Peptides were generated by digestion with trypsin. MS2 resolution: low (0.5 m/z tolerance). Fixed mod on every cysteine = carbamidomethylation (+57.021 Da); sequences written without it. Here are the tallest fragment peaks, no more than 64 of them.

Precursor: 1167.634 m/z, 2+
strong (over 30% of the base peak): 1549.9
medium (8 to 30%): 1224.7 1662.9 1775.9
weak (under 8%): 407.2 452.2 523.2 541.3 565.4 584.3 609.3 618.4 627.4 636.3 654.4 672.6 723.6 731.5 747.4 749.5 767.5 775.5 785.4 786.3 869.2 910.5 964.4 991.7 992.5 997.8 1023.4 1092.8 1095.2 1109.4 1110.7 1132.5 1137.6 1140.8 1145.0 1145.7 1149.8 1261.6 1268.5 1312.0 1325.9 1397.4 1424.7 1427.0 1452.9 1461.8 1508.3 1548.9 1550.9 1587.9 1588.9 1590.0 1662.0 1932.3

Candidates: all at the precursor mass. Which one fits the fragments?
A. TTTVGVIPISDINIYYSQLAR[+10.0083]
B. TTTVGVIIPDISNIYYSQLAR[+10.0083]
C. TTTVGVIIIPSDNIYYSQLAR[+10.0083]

The answer is B.

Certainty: 0.99
Fragment matches:
- 910.5: y7
- 1137.6: y9
- 1224.7: y10
- 1549.9: y13
- 1662.9: y14
- 1775.9: y15
- 785.4: b8
- 1110.7: b11
- 1424.7: b14
- 1587.9: b15
- 654.4: b7-H2O
- 767.5: b8-H2O
- 786.3: b8+i
- 1550.9: y13+i
- 1588.9: b15+i